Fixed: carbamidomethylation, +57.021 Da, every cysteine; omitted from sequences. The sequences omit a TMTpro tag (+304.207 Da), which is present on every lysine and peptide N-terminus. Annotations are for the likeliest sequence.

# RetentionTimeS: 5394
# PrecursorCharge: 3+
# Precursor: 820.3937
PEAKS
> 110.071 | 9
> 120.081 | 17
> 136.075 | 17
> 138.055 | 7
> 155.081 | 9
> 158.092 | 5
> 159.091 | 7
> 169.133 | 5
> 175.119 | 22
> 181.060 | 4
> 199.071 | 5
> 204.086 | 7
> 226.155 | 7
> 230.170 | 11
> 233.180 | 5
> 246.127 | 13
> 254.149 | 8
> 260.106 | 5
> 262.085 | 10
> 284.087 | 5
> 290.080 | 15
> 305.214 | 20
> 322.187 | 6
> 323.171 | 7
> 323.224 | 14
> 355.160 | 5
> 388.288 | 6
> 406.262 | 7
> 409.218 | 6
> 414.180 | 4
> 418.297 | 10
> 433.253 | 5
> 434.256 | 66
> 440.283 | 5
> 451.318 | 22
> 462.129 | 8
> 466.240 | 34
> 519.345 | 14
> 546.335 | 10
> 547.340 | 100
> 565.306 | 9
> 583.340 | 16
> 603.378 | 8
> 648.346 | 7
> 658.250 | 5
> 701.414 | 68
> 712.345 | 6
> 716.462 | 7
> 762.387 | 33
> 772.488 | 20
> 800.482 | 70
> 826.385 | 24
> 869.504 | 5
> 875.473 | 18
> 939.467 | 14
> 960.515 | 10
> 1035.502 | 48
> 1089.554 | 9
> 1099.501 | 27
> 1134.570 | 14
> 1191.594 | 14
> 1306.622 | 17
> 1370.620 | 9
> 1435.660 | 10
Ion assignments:
y1	175.119
y2	322.187
y3	409.218
y4	466.240
y5	565.306
y6	712.345
y7	826.385
y8	939.467
y9	1099.501
y12	1370.620
b1	434.256
b2	547.340
b4	701.414
b5	800.482
b6	960.515
b7	1089.554
y1-NH3	158.092
y6-CH4SO	648.346
y7-CH4SO	762.387
y8-CH4SO	875.473
y9-CH4SO	1035.502
y10-CH4SO	1134.570
y11-CH4SO	1191.594
y12-CH4SO	1306.622
y13-CH4SO	1435.660
a1	406.262
a2	519.345
a5	772.488
PG internal	155.081
PGV internal	254.149
VC internal	260.106
NM(ox) internal	262.085
CE internal	290.080
PGVC internal	414.180
CEN(deam)G internal	462.129
PGVCEN(deam) internal	658.250
F immonium	120.081
intact tag	305.214
Rank 1: EIPGVCEN(deam)GVCINM(ox)VGSFR
Estimated confidence: strong
Other contenders: none
Modified residues: deamidation on N8 and oxidation on M14
Chemical formula: C97[13C]7H168N26[15N]2O34S3
Calculated monoisotopic mass: 2458.1615 Da
Bond coverage: 15 of 18
Organism: Homo sapiens
Measured neutral mass: 2458.159 Da
Residues the ladder does not order: P3-G4, N8-V10

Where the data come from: organism=Homo sapiens. The proteins underwent trypsin digestion. The spectra come from Orbitrap Exploris 480, and fragmentation was by HCD.